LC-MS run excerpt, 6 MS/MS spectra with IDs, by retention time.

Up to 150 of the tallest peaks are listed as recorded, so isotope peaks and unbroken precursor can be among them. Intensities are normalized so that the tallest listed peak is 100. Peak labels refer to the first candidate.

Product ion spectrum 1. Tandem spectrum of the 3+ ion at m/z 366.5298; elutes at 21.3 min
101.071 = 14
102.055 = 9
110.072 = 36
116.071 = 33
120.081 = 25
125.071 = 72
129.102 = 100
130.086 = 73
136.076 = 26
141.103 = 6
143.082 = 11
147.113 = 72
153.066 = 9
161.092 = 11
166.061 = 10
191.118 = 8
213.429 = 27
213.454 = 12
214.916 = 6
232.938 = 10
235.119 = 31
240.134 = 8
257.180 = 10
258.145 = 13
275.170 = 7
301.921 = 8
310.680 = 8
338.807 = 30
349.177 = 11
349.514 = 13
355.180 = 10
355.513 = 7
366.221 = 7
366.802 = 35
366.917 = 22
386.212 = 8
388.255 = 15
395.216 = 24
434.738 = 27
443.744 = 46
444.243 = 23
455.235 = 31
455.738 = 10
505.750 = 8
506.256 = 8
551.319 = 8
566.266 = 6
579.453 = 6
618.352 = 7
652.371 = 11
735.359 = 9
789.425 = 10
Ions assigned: 147.113: y1 +K; 275.170: y2 +Q; 388.255: y3 +I; 551.319: y4 +Y; 652.371: y5 +T; 789.425: y6 +H; 395.216: y6++; 443.744: y7++ +P; 129.102: y1-H2O; 130.086: y1-NH3; 258.145: y2-NH3; 386.212: y6-H2O++; 434.738: y7-H2O++; 235.119: PH internal; 101.071: imm(Q); 110.072: imm(H); 136.076: imm(Y); 444.243: y7++ 13C
Best match: NPPHTYIQK (0.99)
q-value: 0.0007
Observed mass: 1096.568 Da

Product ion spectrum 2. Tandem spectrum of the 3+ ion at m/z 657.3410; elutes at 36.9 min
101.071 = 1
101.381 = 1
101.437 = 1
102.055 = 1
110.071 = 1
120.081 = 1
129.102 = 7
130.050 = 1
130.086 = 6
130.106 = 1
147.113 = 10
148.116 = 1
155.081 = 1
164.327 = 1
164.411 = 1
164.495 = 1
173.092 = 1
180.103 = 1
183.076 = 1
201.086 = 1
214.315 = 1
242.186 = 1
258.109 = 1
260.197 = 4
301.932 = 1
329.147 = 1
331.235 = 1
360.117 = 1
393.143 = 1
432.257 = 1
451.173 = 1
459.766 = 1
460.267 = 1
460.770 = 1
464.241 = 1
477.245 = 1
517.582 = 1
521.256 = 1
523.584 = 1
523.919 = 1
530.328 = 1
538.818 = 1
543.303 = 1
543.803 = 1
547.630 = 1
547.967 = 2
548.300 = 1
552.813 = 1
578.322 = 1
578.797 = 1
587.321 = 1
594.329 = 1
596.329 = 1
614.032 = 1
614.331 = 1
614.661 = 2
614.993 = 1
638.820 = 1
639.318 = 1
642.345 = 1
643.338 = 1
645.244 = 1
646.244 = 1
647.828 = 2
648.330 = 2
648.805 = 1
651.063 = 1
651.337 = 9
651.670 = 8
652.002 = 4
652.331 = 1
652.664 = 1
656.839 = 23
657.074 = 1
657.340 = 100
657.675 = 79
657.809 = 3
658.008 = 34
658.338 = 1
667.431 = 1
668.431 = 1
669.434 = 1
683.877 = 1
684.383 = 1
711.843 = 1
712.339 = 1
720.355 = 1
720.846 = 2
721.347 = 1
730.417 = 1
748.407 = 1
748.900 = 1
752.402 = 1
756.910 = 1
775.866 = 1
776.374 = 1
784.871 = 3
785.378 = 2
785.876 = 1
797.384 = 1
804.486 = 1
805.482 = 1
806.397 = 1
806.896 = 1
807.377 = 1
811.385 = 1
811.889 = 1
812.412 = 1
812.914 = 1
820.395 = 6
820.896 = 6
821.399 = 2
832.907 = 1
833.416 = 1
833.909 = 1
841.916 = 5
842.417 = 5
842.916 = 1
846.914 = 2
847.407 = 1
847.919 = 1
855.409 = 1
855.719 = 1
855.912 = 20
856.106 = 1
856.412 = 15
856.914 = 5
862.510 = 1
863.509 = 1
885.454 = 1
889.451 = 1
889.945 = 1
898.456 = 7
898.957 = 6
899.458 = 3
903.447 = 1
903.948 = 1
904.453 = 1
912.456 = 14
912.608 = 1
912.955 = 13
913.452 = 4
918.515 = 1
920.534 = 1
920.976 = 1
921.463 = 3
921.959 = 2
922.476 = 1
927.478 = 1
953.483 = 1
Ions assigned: 147.113: y1 +K; 260.197: y2 +L; 331.235: y3 +A; 530.328: y5 +QA; 730.417: y7 +AE; 543.303: y10++ +RAQ; 756.910: y14++; 547.630: y15+++ +Q; 885.454: y16++ +E; 920.976: y17++ +A; 201.086: b2 +EA; 521.256: b9++; 720.846: b13++; 784.871: b14++ +Q; 820.395: b15++ +A; 855.912: b16++ +A; 912.456: b17++ +L; 129.102: y1-H2O; 130.086: y1-NH3; 242.186: y2-H2O; 642.345: y6-NH3; 683.877: y13-NH3++; 748.407: y14-NH3++; 183.076: b2-H2O; 711.843: b13-H2O++; 775.866: b14-H2O++; 811.385: b15-H2O++; 811.889: b15-NH3++; 846.914: b16-H2O++; 903.447: b17-H2O++; 903.948: b17-NH3++; 102.055: a1; 173.092: a2; 651.337: prec-H2O+++; 657.340: prec+++; 258.109: EQ internal; 329.147: AEQ internal; 101.071: imm(Q); 130.106: y1-H2O 13C; 148.116: y1 13C; 547.967: y15+++ 13C; 548.300: y15+++ 13C2; 651.670: prec-H2O+++ 13C; 652.002: prec-H2O+++ 13C2; 652.331: prec-H2O+++ 13C3; 657.675: prec+++ 13C; 658.008: prec+++ 13C2; 658.338: prec+++ 13C3; 684.383: y13-NH3++ 13C; 712.339: b13-H2O++ 13C; 721.347: b13++ 13C; 776.374: b14-H2O++ 13C; 785.378: b14++ 13C; 785.876: b14++ 13C2; 820.896: b15++ 13C; 821.399: b15++ 13C2; 856.412: b16++ 13C; 856.914: b16++ 13C2; 904.453: b17-NH3++ 13C; 912.955: b17++ 13C; 913.452: b17++ 13C2
Best match: EAEQEAARRAQAEQAALK (0.99)
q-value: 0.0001
Observed mass: 1969.001 Da

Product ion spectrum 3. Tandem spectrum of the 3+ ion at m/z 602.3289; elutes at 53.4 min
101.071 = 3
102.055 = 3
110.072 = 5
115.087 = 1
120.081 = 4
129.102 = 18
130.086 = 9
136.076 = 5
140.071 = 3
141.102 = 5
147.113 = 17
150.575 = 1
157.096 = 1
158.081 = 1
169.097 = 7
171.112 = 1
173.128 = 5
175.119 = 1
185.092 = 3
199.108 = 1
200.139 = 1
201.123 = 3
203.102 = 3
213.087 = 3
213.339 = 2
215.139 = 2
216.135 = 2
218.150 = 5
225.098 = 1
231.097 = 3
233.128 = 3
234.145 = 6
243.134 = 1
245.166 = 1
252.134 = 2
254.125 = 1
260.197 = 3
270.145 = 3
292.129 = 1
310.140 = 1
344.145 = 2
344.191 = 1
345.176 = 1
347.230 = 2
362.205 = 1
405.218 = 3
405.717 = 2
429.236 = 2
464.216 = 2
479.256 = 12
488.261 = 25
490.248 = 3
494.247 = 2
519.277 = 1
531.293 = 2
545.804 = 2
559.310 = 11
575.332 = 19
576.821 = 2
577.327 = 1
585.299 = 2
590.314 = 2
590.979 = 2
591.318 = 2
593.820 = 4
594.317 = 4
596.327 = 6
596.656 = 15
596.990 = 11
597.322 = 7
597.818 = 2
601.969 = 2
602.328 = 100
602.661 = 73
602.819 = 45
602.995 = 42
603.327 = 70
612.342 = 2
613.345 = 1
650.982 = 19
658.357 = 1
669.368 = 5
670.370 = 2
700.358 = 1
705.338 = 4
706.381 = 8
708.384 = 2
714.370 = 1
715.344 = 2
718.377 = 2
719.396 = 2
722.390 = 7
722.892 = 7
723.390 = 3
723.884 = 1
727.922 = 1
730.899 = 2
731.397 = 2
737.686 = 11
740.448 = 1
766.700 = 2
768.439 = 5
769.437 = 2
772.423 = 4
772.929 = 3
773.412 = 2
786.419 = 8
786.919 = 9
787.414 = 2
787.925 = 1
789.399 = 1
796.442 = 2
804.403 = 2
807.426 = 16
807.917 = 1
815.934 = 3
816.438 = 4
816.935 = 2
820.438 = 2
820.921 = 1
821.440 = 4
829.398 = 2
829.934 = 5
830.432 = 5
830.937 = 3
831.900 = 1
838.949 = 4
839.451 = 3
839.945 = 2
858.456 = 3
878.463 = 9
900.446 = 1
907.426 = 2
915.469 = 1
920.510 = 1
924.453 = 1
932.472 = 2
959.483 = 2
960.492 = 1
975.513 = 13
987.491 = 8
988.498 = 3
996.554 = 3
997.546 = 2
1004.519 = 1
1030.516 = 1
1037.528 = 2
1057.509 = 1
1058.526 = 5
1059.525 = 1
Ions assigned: 147.113: y1 +K; 234.145: y2 +S; 362.205: y3 +Q; 405.218: y6++ +RYQ; 924.453: y7 +D; 1037.528: y8 +I; 519.277: y8++; 718.377: y12++; 479.256: y12+++; 612.342: b5; 669.368: b6 +G; 768.439: b7 +V; 996.554: b9 +ID; 576.821: b10++ +R; 658.357: b11++ +Y; 722.390: b12++ +Q; 786.419: b13++ +Q; 829.934: b14++ +S; 129.102: y1-H2O; 130.086: y1-NH3; 216.135: y2-H2O; 344.191: y3-H2O; 345.176: y3-NH3; 907.426: y7-NH3; 254.125: b2-NH3; 820.921: b14-H2O++; 596.327: prec-H2O+++; 596.656: prec-NH3+++; 602.328: prec+++; 101.071: imm(Q); 102.055: imm(E); 136.076: imm(Y); 405.717: y6++ 13C; 577.327: b10++ 13C; 596.990: prec-NH3+++ 13C; 597.322: prec-NH3+++ 13C2; 602.661: prec+++ 13C; 602.995: prec+++ 13C2; 603.327: prec+++ 13C3; 613.345: b5 13C; 670.370: b6 13C; 722.892: b12++ 13C; 723.390: b12++ 13C2; 769.437: b7 13C; 786.919: b13++ 13C; 787.414: b13++ 13C2; 830.432: b14++ 13C; 830.937: b14++ 13C2
Best match: NRVLEGVIDRYQQSK (0.99)
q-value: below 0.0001
Observed mass: 1803.965 Da
Probably mixed in: ETPATFPDTVK (2+, m/z 603.31): 231.097: b2; 347.230: y3; 559.310: y5; 706.381: y6; 807.426: y7; 878.463: y8; 975.513: y9

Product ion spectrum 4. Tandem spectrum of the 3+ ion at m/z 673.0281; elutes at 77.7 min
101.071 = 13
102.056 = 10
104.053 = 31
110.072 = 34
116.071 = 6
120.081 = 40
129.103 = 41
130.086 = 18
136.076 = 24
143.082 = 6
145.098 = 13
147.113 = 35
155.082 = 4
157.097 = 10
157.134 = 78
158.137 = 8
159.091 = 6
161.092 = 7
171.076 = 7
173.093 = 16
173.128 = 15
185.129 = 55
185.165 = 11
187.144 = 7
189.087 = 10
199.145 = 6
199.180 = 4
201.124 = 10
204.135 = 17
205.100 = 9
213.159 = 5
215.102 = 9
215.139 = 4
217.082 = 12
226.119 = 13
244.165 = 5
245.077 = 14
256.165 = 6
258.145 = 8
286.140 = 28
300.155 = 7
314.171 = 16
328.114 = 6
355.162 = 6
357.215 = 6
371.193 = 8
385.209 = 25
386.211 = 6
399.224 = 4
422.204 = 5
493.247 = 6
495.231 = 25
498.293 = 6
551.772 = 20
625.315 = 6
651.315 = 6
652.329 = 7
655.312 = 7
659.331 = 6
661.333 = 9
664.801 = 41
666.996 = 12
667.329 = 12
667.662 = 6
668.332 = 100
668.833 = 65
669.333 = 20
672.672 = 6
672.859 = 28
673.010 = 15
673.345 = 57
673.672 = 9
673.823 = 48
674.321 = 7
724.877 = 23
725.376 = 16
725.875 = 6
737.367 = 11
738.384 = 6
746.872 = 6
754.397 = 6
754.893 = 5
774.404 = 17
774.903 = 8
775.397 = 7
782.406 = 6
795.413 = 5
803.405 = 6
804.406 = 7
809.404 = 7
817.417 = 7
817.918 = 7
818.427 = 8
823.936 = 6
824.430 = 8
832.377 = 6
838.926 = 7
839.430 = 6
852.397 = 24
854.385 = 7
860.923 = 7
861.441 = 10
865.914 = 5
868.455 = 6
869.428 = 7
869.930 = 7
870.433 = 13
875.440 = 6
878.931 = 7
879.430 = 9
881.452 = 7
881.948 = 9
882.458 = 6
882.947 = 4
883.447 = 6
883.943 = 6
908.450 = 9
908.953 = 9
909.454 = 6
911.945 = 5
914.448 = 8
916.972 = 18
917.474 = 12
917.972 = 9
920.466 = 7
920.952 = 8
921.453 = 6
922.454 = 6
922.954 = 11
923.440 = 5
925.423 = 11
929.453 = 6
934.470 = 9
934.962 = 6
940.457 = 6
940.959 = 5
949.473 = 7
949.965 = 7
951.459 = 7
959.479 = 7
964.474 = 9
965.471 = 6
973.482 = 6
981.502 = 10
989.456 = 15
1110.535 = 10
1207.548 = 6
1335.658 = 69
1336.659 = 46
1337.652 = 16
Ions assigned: 147.113: y1 +K; 981.502: y8; 1110.535: y9 +E; 1335.658: y11 +PQ; 668.332: y11++; 724.877: y12++ +I; 774.404: y13++ +V; 823.936: y14++ +V; 881.452: y15++ +D; 916.972: y16++ +A; 185.129: b2 +AL; 256.165: b3 +A; 371.193: b4 +D; 129.103: y1-H2O; 130.086: y1-NH3; 258.145: y2-H2O; 964.474: y8-NH3; 659.331: y11-H2O++; 157.134: a2; 286.140: ADV internal; 300.155: LAD internal; 314.171: DVV internal; 355.162: PQE internal; 385.209: ADVV internal; 399.224: LADV internal; 101.071: imm(Q); 102.056: imm(E); 136.076: imm(Y); 158.137: a2 13C; 386.211: ADVV internal 13C; 668.833: y11++ 13C; 669.333: y11++ 13C2; 725.376: y12++ 13C; 725.875: y12++ 13C2; 774.903: y13++ 13C; 824.430: y14++ 13C; 881.948: y15++ 13C; 882.458: y15++ 13C2; 917.474: y16++ 13C; 917.972: y16++ 13C2; 965.471: y8-NH3 13C; 1336.659: y11 13C; 1337.652: y11 13C2
Best match: ALADVVIPQEYGISREEK (0.99)
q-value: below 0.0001
Observed mass: 2016.062 Da
Probably mixed in: EDLHDMLASMGK (2+, m/z 673.81): 204.135: y2; 245.077: b2; 422.204: y4; 493.247: y5; 737.367: y7; 852.397: y8; 989.456: y9

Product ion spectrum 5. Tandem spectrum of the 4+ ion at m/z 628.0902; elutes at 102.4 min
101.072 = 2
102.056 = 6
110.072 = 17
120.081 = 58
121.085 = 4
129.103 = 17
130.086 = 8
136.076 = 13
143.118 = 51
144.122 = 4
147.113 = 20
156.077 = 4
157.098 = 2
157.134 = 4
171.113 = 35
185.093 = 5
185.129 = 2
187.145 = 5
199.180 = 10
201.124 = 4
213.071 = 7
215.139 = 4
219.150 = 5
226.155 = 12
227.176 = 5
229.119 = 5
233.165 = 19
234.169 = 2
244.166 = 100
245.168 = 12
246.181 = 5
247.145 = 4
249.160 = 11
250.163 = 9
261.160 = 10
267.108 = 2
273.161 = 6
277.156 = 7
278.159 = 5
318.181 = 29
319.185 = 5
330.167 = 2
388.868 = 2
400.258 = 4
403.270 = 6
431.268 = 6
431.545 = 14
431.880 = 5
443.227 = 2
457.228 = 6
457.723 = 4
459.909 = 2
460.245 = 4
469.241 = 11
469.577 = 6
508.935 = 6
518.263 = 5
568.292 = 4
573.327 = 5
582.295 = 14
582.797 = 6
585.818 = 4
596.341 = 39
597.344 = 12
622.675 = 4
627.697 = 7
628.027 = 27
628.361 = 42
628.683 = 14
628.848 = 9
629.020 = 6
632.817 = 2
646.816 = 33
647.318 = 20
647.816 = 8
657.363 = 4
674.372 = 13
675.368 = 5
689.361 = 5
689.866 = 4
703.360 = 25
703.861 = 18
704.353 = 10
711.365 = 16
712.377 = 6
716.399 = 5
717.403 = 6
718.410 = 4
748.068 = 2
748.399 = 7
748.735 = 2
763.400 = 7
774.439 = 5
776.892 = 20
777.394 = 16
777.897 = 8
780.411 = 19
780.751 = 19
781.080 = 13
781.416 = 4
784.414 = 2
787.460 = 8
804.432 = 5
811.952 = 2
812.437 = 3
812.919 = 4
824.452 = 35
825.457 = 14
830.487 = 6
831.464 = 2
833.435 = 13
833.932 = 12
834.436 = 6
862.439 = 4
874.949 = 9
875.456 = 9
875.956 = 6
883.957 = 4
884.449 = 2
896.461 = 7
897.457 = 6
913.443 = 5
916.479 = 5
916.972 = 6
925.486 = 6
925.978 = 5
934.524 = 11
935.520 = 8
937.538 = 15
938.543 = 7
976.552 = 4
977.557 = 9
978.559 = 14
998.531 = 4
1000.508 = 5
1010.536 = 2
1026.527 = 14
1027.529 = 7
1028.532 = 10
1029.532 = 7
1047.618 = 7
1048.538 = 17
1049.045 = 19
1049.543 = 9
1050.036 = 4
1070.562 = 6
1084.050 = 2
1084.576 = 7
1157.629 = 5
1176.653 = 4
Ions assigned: 147.113: y1 +K; 244.166: y2 +P; 573.327: y5 +TLD; 674.372: y6 +T; 787.460: y7 +L; 934.524: y8 +F; 1047.618: y9 +L; 1176.653: y10 +E; 657.363: y11++ +H; 748.068: y19+++; 780.411: y20+++ +P; 171.113: b2 +VA; 129.103: y1-H2O; 130.086: y1-NH3; 226.155: y2-H2O; 1010.536: b18-H2O++; 143.118: a2; 330.167: TLD internal; 102.056: imm(E); 110.072: imm(H); 120.081: imm(F); 121.085: imm(F) 13C; 144.122: a2 13C; 245.168: y2 13C; 780.751: y20+++ 13C; 781.080: y20+++ 13C2; 781.416: y20+++ 13C3; 935.520: y8 13C
Best match: VAPSSEERNIIHELFLTTLDPK (0.99)
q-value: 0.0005
Observed mass: 2508.332 Da

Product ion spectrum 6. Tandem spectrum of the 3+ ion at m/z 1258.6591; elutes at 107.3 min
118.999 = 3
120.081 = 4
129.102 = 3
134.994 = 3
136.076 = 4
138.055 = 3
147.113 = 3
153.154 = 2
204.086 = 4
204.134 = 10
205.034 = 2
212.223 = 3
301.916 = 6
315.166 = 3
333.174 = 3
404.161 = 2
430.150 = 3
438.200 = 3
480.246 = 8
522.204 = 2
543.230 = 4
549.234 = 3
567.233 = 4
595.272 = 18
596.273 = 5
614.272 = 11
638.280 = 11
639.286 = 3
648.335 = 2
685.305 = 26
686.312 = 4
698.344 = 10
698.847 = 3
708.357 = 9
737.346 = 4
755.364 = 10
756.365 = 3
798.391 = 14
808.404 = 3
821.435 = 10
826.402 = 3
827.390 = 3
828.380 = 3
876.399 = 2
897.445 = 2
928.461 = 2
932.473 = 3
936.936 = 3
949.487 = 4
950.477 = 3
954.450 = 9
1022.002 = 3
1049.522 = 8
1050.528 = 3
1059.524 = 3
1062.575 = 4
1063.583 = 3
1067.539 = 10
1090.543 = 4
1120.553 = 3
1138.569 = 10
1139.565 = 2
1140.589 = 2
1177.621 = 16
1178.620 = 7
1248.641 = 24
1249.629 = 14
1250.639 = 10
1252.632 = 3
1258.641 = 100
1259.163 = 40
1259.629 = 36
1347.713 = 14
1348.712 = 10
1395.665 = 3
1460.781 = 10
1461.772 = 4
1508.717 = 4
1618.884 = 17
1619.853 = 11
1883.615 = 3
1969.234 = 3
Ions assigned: 147.113: y1 +K; 204.134: y2 +G; 333.174: y3 +E; 480.246: y4 +F; 595.272: y5 +D; 708.357: y6 +I; 821.435: y7 +L; 949.487: y8 +Q; 1062.575: y9 +L; 1177.621: y10 +D; 1248.641: y11 +A; 1347.713: y12 +V; 1460.781: y13 +L; 1618.884: y15 +GT; 755.364: b7; 826.402: b8 +A; 954.450: b9 +Q; 1067.539: b10 +L; 1138.569: b11 +A; 1395.665: b13 +QE; 129.102: y1-H2O; 315.166: y3-H2O; 932.473: y8-NH3; 438.200: b4-H2O; 567.233: b5-H2O; 638.280: b6-H2O; 737.346: b7-H2O; 1049.522: b10-H2O; 1120.553: b11-H2O; 1249.629: b12-NH3; 1252.632: prec-H2O+++; 120.081: imm(F); 136.076: imm(Y); 596.273: y5 13C; 639.286: b6-H2O 13C; 756.365: b7 13C; 1050.528: b10-H2O 13C; 1063.583: y9 13C; 1139.565: b11 13C; 1178.620: y10 13C; 1250.639: b12-NH3 13C; 1348.712: y12 13C; 1461.772: y13 13C
Best match: EPQTEAVAQLAQELYNSGLLGTLVADLQLIDFEGK (0.99)
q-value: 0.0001
Observed mass: 3772.955 Da

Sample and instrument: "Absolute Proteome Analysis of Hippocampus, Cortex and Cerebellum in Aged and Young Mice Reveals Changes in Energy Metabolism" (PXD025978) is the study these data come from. This sample is of Mus musculus origin. Experimental condition: strain: C57BL/10J; extract: SDS lysate, MED FASP LysC and trypsin digest. Enzymatic digestion was performed using trypsin. The mass spectrometer used was Q Exactive HF, with HCD as the fragmentation method.